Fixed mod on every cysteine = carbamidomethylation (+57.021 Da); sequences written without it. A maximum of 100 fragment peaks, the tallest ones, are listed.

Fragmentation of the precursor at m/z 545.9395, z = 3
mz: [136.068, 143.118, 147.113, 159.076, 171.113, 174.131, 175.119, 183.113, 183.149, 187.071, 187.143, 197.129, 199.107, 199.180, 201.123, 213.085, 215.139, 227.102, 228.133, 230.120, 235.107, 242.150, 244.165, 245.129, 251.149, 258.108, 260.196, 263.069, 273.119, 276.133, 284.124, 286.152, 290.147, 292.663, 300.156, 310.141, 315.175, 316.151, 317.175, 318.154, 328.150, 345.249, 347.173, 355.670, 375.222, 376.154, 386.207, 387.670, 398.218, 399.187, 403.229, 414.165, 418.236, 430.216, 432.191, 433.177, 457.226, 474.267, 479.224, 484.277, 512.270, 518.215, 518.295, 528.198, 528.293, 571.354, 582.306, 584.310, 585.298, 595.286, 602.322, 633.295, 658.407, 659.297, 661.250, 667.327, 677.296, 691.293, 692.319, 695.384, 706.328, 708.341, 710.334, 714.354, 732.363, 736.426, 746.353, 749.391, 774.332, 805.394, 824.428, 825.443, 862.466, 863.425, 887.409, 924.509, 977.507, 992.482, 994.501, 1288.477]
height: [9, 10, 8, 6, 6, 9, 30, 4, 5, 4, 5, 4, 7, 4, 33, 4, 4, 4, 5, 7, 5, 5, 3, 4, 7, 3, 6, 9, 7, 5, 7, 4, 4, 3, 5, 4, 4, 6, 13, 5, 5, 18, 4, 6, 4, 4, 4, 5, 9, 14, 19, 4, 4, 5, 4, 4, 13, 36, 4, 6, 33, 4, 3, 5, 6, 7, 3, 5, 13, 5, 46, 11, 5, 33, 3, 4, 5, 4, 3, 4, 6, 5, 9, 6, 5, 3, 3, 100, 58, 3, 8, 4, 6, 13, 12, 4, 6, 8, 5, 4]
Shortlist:
  PTEALM(ox)DIFQAIDR (confidence 99%)
PTMs: oxidation on M6; Elemental formula: C71H114N18O24S; Theoretical neutral mass: 1634.7974 Da; Error: -0.5 ppm; Intensity explained: 50%; Bonds covered: 12 of 13; Protein match: EF-hand domain-containing protein (g.40047, A0A1B6ER75); Location: 28-41; Measured neutral mass: 1634.797 Da; Order not fixed by the main ion series: P1-T2
Peak identities:
mz,ion
171.11,a2
175.12,y1
199.11,b2
263.07,internal M(ox)D
273.12,y2-NH3
276.13,internal FQ
290.15,y2
292.66,y5-H2O^2+
300.16,a3
310.14,b3-H2O
328.15,b3
347.17,internal FQA
376.15,internal LM(ox)D
386.21,y3-NH3
399.19,b4
403.23,y3
474.27,y4
484.28,a5
512.27,b5
584.31,y5-H2O
585.30,y5-NH3
602.32,y5
710.33,b7-CH4SO
732.36,y6-NH3
749.39,y6
774.33,b7
887.41,b8
977.51,y8

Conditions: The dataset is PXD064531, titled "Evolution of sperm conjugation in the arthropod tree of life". The proteins had been digested by trypsin. Acquisition instrument: Orbitrap Fusion Lumos.